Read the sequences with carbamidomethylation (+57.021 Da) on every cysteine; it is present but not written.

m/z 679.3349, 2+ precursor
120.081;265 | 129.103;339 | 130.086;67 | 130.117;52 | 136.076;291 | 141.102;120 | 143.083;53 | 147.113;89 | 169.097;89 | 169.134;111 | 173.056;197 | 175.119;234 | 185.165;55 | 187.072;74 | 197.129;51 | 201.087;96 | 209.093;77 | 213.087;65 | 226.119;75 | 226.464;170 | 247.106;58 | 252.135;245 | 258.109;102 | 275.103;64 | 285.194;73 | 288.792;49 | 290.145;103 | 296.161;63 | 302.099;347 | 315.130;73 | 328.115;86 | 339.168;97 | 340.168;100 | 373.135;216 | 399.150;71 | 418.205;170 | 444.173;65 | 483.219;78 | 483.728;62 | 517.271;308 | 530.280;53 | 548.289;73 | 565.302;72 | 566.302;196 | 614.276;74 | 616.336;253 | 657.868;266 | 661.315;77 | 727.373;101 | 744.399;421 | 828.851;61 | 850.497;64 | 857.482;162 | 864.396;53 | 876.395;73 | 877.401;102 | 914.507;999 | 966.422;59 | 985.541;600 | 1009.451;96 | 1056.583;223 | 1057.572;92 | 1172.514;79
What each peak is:
175.119: y1 +R
290.145: y2 +D
418.205: y3 +Q
517.271: y4 +V
616.336: y5 +V
744.399: y6 +Q
857.482: y7 +L
914.507: y8 +G
985.541: y9 +A
1056.583: y10 +A
173.056: b2 +DG
302.099: b3 +E
373.135: b4 +A
444.173: b5 +A
614.276: b7 +GL
727.373: y6-NH3
143.083: int. AA
187.072: int. GE
201.087: int. EA
258.109: int. GEA
Call: DGEAAGLQVVQDR
Est. probability: 90%
Mods: none
Chemical formula: C55H92N18O22
Theoretical neutral mass: 1356.6634 Da
Mass error: -6.0 ppm
Explained intensity: 52%
Neutral mass: 1356.655 Da

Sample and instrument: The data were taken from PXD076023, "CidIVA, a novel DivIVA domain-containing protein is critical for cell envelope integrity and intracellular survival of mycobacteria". Digestion of the proteins employed trypsin. For these measurements the instrument was orbitrap and fragmentation was done by HCD.